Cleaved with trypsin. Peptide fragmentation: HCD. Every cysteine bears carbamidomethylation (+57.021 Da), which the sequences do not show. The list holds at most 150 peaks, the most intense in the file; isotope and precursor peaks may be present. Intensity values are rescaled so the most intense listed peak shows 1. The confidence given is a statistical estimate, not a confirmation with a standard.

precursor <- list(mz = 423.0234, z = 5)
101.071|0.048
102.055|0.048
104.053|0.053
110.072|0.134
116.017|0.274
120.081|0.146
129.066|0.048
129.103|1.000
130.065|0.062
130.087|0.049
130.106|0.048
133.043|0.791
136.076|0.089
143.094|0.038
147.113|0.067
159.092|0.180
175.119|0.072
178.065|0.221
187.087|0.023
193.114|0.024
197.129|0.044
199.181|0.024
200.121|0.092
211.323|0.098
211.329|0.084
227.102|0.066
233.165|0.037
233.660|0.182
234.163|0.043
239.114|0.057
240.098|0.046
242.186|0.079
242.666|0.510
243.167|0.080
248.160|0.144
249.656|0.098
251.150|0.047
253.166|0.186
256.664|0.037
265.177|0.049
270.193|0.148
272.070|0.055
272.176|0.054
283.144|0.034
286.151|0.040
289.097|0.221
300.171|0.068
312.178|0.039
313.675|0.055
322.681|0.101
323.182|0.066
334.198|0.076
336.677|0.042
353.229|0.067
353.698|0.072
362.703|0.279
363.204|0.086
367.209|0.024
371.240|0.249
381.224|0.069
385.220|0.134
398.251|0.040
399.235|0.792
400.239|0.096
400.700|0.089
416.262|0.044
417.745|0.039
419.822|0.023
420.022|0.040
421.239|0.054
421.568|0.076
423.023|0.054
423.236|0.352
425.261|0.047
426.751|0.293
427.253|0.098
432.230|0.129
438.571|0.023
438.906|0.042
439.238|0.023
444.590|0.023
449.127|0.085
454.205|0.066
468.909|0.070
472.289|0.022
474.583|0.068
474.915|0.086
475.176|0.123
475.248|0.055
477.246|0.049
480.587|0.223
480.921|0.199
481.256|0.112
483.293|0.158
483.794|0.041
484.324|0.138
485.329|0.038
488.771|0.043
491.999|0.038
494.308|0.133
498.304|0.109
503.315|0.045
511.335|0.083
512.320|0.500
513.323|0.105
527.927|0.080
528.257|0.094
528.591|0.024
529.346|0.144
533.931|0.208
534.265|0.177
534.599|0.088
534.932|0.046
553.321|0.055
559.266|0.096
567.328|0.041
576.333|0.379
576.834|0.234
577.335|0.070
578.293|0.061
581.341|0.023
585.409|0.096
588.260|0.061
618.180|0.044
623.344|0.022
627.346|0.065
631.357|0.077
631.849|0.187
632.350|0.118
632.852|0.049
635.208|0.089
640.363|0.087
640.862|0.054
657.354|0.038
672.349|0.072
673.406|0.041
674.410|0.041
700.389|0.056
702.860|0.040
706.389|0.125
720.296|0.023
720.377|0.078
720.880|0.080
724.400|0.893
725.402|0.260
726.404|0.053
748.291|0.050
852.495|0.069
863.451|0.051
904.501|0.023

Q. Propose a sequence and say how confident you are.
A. LRELCCQWLKPEIHTK (99%)

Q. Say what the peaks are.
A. immonium Q = 101.071, immonium E = 102.055, immonium H = 110.072, y1-H2O = 129.103, y1-NH3 = 130.087, y1-H2O M+1 = 130.106, immonium C(cam) = 133.043, y1 = 147.113, immonium W = 159.092, y3++ = 193.114, b3++ = 200.121, internal-PE = 227.102, internal-HT = 239.114, internal-LK = 242.186, y2 = 248.160, y4++ = 249.656, internal-IH = 251.150, b2-NH3 = 253.166, b4++ = 256.664, b2 = 270.193, internal-WL-CO = 272.176, internal-RE = 286.151, internal-CQ = 289.097, internal-WL = 300.171, b5++ = 336.677, y6-H2O++ = 353.698, y6++ = 362.703, y6++ M+1 = 363.204, y3-H2O = 367.209, a3 = 371.240, b3-H2O = 381.224, y3 = 385.220, b3 = 399.235, b3 M+1 = 400.239, y7-H2O++ = 417.745, precursor^5 = 423.023, y7++ = 426.751, y7++ M+1 = 427.253, internal-CCQ = 449.127, internal-CQW = 475.176, internal-PEIH = 477.246, y11+++ = 480.587, y11+++ M+1 = 480.921, y11+++ M+2 = 481.256, y8++ = 483.293, y8++ M+1 = 483.794, a4 = 484.324, a4 M+1 = 485.329, b4-H2O = 494.308, y4 = 498.304, b4 = 512.320, b4 M+1 = 513.323, y12+++ = 533.931, y12+++ M+1 = 534.265, y12+++ M+2 = 534.599, y12+++ M+3 = 534.932, internal-RELC = 559.266, y9-H2O++ = 567.328, y9++ = 576.333, y9++ M+1 = 576.834, y9++ M+2 = 577.335, internal-PEIHT = 578.293, internal-CQWL = 588.260, y5 = 627.346, y10-H2O++ = 631.357, y10-NH3++ = 631.849, y10-NH3++ M+1 = 632.350, y10-NH3++ M+2 = 632.852, internal-CCQW = 635.208, y10++ = 640.363, y10++ M+1 = 640.862, b5 = 672.349, y6-H2O = 706.389, y11++ = 720.377, y11++ M+1 = 720.880, y6 = 724.400, y6 M+1 = 725.402, y6 M+2 = 726.404, y7 = 852.495

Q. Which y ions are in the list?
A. y1, y2, y3, y4, y5, y6, y7, y8, y9, y10, y11 and y12.

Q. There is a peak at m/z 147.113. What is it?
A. The peak at m/z 147.113 comes from y1, that is, the last residue (K), charge 1+.